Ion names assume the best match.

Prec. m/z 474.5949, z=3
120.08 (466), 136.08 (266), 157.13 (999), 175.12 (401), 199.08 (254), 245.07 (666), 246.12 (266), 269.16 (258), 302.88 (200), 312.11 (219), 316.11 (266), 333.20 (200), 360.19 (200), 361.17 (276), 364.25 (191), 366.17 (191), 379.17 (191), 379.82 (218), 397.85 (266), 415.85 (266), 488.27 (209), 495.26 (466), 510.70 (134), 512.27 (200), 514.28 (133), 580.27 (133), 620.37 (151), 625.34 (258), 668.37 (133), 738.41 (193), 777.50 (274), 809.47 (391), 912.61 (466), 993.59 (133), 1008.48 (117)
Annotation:
  175.12 y1
  625.34 y5
  809.47 y7
  993.59 y9
ID: ALDEALAILHEAR
Posterior probability: 90%
Not ruled out: none
PTMs: none; Molecular formula: C62H104N18O20; Intensity explained: 12%; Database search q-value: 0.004; Source protein: Prephenate dehydrogenase (Cgl0226, Q8NTS6); Taxon: Corynebacterium glutamicum; Order taken from the database: A1-E4, A5-L6, A7-I8, L9-A12

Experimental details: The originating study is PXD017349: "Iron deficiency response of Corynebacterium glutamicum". The material is from Corynebacterium glutamicum ATCC 13032. Cells disrupted by bead beating; soluble proteins digested in solution with trypsin; ultrafiltered through a 10 kDa filter; nanoLC-MS/MS shotgun (DDA) and SWATH-MS on a TripleTOF 6600. Recorded for this sample: strain: ATCC 13032; genotype: wild type; material: cells; medium: glucose minimal medium; time: late exponential phase; treatment: regular iron; dose: 36 µM iron. Enzymatic digestion was performed using trypsin. MS instrument: TripleTOF 6600.